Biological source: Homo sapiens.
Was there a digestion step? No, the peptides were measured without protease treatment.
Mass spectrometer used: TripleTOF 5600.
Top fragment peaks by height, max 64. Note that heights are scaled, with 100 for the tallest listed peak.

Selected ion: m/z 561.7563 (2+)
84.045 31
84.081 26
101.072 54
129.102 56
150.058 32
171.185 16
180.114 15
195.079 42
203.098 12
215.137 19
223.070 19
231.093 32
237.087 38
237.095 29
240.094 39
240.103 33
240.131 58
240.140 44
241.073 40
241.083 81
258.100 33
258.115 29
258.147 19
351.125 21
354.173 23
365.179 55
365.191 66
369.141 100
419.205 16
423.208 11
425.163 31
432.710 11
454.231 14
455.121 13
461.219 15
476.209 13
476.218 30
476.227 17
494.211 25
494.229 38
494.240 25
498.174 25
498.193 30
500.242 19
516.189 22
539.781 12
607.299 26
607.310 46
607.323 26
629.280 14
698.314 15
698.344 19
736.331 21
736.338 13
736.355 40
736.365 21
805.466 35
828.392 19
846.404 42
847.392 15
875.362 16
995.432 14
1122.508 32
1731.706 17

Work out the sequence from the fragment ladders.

With a charge of 2+, the precursor at m/z 561.7563 amounts to 1121.498 Da as a neutral molecule.

The y-ion series, read from the C-terminus, with a start of 19.018 (water plus a proton):
y1 150.058: +131.040 = M
y2 237.087: +87.029 = S
y3 365.191: +128.104 = K
y4 494.229: +129.038 = E
y5 607.310: +113.081 = L/I
y6 736.355: +129.045 = E
Spacing between the final y ion and MH+: 386.15 = an unassigned stretch

b ions in order from the N-terminus, measured from a proton (1.007):
b 516.189: +515.182 = an unassigned stretch
b 629.280: +113.091 = L/I

What the steps support is (386.15 Da)ELEKSM; they leave the rest open. Any L could be I.

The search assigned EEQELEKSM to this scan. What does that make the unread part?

EEQ accounts for the 386.15 gap (calc. 386.144).
The whole peptide comes to 1121.491 Da, against 1121.498 measured.

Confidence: 0.99
Explained peaks:
m/z 84.045: immonium E-H2O
m/z 84.081: immonium K-NH3
m/z 101.072: immonium Q
m/z 150.058: y1
m/z 231.093: a2
m/z 237.087: y2
m/z 241.083: b2-H2O
m/z 365.191: y3
m/z 369.141: b3-H2O
m/z 432.710: y7 2+
m/z 476.218: y4-H2O
m/z 494.229: y4
m/z 498.174: b4-H2O
m/z 516.189: b4
m/z 607.310: y5
m/z 629.280: b5
m/z 736.355: y6
m/z 846.404: y7-H2O
m/z 847.392: y7-NH3